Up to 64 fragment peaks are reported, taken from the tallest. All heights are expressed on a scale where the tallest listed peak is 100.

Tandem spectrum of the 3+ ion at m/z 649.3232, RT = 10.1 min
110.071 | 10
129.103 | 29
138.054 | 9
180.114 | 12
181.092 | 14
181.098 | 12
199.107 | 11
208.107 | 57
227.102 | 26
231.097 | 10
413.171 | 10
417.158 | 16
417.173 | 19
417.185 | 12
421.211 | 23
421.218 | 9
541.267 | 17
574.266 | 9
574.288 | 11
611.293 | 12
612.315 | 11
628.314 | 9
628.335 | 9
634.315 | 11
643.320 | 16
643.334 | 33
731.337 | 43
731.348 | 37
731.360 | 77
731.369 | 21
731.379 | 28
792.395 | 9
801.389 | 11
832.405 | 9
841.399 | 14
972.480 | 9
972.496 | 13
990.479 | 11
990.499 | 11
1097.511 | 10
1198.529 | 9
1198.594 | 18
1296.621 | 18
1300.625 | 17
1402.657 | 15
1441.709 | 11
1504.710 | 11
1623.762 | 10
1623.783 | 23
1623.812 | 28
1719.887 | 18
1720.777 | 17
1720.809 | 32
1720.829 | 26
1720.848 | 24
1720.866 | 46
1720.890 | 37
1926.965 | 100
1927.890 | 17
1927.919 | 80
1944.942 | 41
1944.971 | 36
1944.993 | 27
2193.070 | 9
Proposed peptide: QPPPPEPKGDATPEGEKAT
Probability: 90%
Molecular formula: C84H132N22O31
Precursor error: +2.5 ppm
Bond coverage: 7 of 18
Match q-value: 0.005
Organism: Homo sapiens
Residues whose order the peaks leave open: Q1-P2, P4-E6, P7-A11, G15-T19
Matched peaks:
731.360: y7
208.107: b2-18
1720.848: y17
1623.783: y16
421.211: internal PPPE
1198.594: b12-17
1300.625: y13
541.267: internal PEGEK
643.320: prec-18^3+
574.288: y17^3+
634.315: y6
1441.709: b14
1097.511: b11-17
413.171: internal PEGE
832.405: y8
628.314: b6-18

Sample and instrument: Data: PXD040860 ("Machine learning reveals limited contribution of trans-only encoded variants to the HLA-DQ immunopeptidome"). Material from Homo sapiens was analysed. Experimental condition: run type: fraction series; strain: IHW09031; material: HLA-homozygous B lymphoblastoid cells; medium: RPMI with 15% fetal bovine serum and sodium pyruvate; extract: HLA-DQ-bound peptides (SPVL3 antibody affinity eluate); fraction: RP-HPLC fraction 14. The workflow contained no protease digestion step. The spectra were recorded on TripleTOF 5600.